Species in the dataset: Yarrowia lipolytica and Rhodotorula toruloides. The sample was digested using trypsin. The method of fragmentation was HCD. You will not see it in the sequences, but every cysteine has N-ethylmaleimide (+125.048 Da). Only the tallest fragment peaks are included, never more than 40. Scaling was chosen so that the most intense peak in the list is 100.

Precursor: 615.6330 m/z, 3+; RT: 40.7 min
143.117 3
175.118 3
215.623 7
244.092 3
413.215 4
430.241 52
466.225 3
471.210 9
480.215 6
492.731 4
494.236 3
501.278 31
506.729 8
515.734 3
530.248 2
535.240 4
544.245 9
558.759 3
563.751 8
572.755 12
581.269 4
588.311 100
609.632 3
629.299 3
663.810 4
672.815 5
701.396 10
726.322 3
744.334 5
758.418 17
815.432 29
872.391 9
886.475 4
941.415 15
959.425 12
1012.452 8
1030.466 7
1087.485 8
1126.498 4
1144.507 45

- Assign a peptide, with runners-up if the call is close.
  DQLHSYAGSAGGLSAPSAR [0.99]

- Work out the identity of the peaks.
  588.311 y6, 430.241 y4, 1144.507 b12, 501.278 y5, 815.432 y9, 758.418 y8, 941.415 b9-H2O, 959.425 b9, 572.755 b12++, 701.396 y7, 872.391 b8, 544.245 b11++, 471.210 b9-H2O++, 1012.452 b10-H2O, 1087.485 b11, 563.751 b12-H2O++, 506.729 b10-H2O++, 215.623 y4++, 1030.466 b10, 480.215 b9++, 744.334 b6, 672.815 b14++, 535.240 b11-H2O++, 1126.498 b12-H2O, 581.269 b5, 413.215 y4-NH3, 886.475 y10, 663.810 b14-H2O++, 726.322 b6-H2O, 175.118 y1, 515.734 b10++, 494.236 b4, 609.632 p-H2O+++, 629.299 b13++, 244.092 b2

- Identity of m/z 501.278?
  The ion y5 gives the peak at m/z 501.278; it corresponds to the last 5 residues (APSAR), charge 1+.

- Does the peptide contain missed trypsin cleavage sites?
  It has none.

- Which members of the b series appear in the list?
  b2, b4, b5, b6, b8, b9, b10, b11, b12, b13 and b14.

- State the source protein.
  E3 ubiquitin protein ligase (RHTO0S_06e10924g, A0A061B5A9, Rhodotorula toruloides), residues 540 to 558; the same sequence is also encoded elsewhere (other genes: 1).